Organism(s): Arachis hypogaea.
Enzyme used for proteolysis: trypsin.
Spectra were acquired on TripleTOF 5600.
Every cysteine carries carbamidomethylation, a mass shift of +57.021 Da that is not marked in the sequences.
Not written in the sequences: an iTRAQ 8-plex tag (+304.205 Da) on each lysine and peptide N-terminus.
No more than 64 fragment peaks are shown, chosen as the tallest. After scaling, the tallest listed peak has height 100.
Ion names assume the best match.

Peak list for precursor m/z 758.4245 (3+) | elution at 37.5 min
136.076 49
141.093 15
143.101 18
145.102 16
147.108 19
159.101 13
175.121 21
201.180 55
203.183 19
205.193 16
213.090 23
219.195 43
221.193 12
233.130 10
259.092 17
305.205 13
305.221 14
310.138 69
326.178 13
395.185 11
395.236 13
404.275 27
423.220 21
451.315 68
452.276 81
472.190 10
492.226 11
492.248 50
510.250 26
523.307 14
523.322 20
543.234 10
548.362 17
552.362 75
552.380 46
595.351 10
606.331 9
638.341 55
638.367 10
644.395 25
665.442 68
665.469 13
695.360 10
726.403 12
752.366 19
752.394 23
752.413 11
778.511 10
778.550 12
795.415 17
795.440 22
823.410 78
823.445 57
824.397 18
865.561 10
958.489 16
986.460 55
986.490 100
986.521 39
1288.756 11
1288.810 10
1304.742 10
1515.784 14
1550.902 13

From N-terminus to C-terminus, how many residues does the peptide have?
It has 16 residues.

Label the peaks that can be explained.
451.315	y1+ +K
552.362	y2+ +T
665.442	y3+ +I
865.561	y5+ +SL
644.395	y9++
452.276	b1+ +F
523.322	b2+ +A
638.341	b3+ +N(deam)
695.360	b4+ +G
752.394	b5+ +G
823.410	b6+ +A
986.490	b7+ +Y
958.489	a7+
752.413	precursor-H2O+++
310.138	int PPD
423.220	int PPDL
510.250	int PPDLS
136.076	immonium Y

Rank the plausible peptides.
FAN(deam)GGAYPPDLSLITK [0.99]

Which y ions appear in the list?
y1, y2, y3, y5 and y9.

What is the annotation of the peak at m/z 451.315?
The ion y1+ accounts for m/z 451.315: the last residue (K), charge 1+.

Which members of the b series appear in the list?
b1, b2, b3, b4, b5, b6 and b7.

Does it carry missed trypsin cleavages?
Missed sites: 0.